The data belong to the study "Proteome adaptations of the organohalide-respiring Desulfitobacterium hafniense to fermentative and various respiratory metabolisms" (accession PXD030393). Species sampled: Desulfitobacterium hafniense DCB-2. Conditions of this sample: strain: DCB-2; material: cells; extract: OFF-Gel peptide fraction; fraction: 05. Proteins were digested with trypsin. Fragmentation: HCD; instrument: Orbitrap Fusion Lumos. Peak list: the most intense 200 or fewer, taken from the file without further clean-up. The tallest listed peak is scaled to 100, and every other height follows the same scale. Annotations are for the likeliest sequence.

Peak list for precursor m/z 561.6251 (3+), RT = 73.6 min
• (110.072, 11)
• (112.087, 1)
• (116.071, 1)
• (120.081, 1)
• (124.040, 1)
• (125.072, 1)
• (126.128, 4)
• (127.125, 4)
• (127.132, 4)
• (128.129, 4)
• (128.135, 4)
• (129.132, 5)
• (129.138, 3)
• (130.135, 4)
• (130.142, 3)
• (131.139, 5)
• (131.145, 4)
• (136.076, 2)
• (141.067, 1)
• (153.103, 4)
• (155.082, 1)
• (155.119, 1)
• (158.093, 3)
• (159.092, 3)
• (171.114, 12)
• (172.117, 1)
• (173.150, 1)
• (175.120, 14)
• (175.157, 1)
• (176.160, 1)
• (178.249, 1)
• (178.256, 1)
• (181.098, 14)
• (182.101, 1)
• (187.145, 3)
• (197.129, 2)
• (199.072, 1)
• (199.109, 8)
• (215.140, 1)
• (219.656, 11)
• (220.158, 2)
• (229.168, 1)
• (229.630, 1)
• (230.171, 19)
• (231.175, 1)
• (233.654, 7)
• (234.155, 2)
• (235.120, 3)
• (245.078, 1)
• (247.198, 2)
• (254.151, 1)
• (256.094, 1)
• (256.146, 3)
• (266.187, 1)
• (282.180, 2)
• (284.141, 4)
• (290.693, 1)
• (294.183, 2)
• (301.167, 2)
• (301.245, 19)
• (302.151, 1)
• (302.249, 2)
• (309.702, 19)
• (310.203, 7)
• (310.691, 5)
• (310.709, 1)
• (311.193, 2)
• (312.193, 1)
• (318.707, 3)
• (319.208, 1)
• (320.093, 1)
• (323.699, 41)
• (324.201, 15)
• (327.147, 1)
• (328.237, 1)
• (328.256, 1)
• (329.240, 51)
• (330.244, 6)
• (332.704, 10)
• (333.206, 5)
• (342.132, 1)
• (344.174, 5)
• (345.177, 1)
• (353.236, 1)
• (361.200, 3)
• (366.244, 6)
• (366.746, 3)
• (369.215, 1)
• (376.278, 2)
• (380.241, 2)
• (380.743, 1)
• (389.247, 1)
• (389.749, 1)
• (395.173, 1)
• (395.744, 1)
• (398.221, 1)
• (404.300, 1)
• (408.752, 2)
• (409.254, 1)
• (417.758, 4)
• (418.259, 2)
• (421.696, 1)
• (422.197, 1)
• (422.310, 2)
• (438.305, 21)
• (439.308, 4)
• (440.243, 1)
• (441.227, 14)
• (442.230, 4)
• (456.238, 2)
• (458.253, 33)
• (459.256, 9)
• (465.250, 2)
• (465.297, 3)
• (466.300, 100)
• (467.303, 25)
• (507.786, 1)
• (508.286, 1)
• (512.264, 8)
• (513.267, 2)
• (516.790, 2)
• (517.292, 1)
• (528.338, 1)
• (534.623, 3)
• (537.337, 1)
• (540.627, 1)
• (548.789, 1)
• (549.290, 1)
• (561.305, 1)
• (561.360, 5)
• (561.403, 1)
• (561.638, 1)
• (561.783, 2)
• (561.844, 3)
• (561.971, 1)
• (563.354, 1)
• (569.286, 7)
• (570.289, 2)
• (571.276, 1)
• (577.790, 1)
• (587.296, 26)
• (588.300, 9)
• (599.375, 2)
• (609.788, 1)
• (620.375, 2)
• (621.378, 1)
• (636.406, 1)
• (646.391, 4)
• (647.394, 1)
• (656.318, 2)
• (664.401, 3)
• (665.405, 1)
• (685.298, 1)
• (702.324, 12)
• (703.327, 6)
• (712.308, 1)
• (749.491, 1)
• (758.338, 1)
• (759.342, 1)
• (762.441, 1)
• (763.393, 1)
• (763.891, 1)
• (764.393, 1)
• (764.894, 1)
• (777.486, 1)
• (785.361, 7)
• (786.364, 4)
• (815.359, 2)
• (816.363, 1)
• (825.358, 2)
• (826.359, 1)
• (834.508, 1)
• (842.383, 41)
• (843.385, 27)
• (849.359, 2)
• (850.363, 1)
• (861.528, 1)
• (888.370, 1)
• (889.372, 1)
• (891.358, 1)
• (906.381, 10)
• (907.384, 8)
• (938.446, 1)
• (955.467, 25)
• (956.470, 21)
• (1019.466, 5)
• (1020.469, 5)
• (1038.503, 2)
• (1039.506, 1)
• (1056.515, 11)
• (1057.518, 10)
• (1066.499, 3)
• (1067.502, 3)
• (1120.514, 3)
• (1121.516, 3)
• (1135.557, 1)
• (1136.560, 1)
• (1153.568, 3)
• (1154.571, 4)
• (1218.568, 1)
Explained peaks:
mz,ion
175.120,y1
361.200,y2
458.253,y3
229.630,y3^2+
587.296,y4
702.324,y5
849.359,y6
906.381,y7
1019.466,y8
1120.514,y9
329.240,b1
466.300,b2
233.654,b2^2+
563.354,b3
282.180,b3^2+
664.401,b4
332.704,b4^2+
777.486,b5
389.247,b5^2+
834.508,b6
417.758,b6^2+
548.789,b8^2+
158.093,y1-NH3
344.174,y2-NH3
440.243,y3-H2O
441.227,y3-NH3
569.286,y4-H2O
685.298,y5-NH3
785.361,y6-CH4SO
842.383,y7-CH4SO
888.370,y7-H2O
955.467,y8-CH4SO
1056.515,y9-CH4SO
1153.568,y10-CH4SO
646.391,b4-H2O
323.699,b4-H2O^2+
380.241,b5-H2O^2+
408.752,b6-H2O^2+
301.245,a1
438.305,a2
636.406,a4
749.491,a5
171.114,LG internal
181.098,PT-H2O internal
187.145,TL-CO internal
197.129,TL-H2O internal
199.109,PT internal
215.140,TL internal
235.120,HP internal
245.078,DE internal
256.146,PW-CO internal
284.141,PW internal
294.183,PTL-H2O internal
312.193,PTL internal
320.093,GM[Oxidation]D internal
342.132,DEP internal
369.215,PTLG internal
110.072,Imm-H
112.087,Imm-R-NH3
159.092,Imm-W
230.171,tag ion
126.128,reporter ion
127.125,reporter ion
127.132,reporter ion
128.129,reporter ion
128.135,reporter ion
129.132,reporter ion
129.138,reporter ion
130.135,reporter ion
130.142,reporter ion
131.139,reporter ion
131.145,reporter ion
172.117,LG internal isotope
182.101,PT-H2O internal isotope
231.175,tag ion isotope
234.155,b2^2+ isotope
302.249,a1 isotope
324.201,b4-H2O^2+ isotope
330.244,b1 isotope
333.206,b4^2+ isotope
345.177,y2-NH3 isotope
380.743,b5-H2O^2+ isotope
389.749,b5^2+ isotope
409.254,b6-H2O^2+ isotope
418.259,b6^2+ isotope
439.308,a2 isotope
442.230,y3-NH3 isotope
459.256,y3 isotope
467.303,b2 isotope
549.290,b8^2+ isotope
570.289,y4-H2O isotope
588.300,y4 isotope
647.394,b4-H2O isotope
665.405,b4 isotope
703.327,y5 isotope
786.364,y6-CH4SO isotope
843.385,y7-CH4SO isotope
850.363,y6 isotope
889.372,y7-H2O isotope
907.384,y7 isotope
956.470,y8-CH4SO isotope
1020.469,y8 isotope
1057.518,y9-CH4SO isotope
1121.516,y9 isotope
1154.571,y10-CH4SO isotope
Interpretation: [TMT6plex]-VHPTLGM[Oxidation]DEPWR
Conf.: 0.99
Calculated monoisotopic mass: 1681.8449 Da | Mass error: +5.1 ppm | Matched intensity: 82% | Bond coverage: 11 of 11 | From protein: RNA methyltransferase, TrmA family (Dhaf_1583, B8FPA8) | Species: Desulfitobacterium hafniense | Neutral mass: 1681.853 Da | Order taken from the database: none